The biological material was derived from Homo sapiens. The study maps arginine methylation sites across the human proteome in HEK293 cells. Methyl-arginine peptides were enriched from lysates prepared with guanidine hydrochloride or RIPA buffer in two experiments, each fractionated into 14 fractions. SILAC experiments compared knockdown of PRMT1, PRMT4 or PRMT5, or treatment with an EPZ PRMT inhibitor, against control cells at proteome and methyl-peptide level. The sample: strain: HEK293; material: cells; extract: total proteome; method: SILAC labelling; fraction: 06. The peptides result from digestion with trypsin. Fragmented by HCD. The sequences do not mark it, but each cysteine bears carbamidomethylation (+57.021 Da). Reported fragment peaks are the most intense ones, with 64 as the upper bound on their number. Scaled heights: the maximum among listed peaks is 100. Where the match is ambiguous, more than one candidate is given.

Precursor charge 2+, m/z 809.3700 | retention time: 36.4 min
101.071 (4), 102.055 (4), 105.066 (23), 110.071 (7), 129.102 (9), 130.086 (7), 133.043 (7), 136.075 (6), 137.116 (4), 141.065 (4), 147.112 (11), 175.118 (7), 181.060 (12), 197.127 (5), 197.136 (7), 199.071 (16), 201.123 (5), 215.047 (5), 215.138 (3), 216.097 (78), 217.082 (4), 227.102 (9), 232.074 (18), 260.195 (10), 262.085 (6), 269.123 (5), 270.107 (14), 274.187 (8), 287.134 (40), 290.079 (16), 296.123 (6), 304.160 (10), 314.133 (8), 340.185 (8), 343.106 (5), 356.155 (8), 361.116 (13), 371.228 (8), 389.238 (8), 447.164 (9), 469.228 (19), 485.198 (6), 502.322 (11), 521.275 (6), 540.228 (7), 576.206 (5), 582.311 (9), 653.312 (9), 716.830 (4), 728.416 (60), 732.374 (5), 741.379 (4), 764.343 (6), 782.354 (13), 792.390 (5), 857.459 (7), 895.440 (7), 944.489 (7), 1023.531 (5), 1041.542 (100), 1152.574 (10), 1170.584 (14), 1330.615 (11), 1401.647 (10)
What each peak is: 147.112 is y1, 260.195 is y2, 389.238 is y3, 502.322 is y4, 728.416 is y6, 857.459 is y7, 944.489 is y8, 1041.542 is y9, 521.275 is y9^2, 1170.584 is y10, 1330.615 is y11, 1401.647 is y12, 216.097 is b2, 287.134 is b3, 447.164 is b4, 576.206 is b5, 129.102 is y1-H2O, 130.086 is y1-NH3, 371.228 is y3-H2O, 1023.531 is y9-H2O, 1152.574 is y10-H2O, 199.071 is b2-NH3, 269.123 is b3-H2O, 270.107 is b3-NH3, 217.082 is int SE, 227.102 is int EP, 232.074 is int AC, 262.085 is int CE-CO, 290.079 is int CE, 296.123 is int EPS-H2O, 314.133 is int EPS, 340.185 is int PEI, 343.106 is int ACE-H2O, 361.116 is int ACE, 469.228 is int EPEI, 540.228 is int PSEPE, 582.311 is int PEIEI, 653.312 is int PSEPEI, 101.071 is Q immonium, 102.055 is E immonium, 133.043 is C(cam) immonium
Peptide matches:
1. SQACEPSEPEIEIK with an M+1 precursor (0.90)
PTMs: only the fixed ones
Elemental formula: C67H109N17O27S
From protein: DNA (cytosine-5)-methyltransferase 1 (DNMT1, P26358)
Location: 1122-1135
Precursor neutral mass: 1616.725 Da (M+1 peak)
Order not shown by the fragments: S1-Q2, P9-E10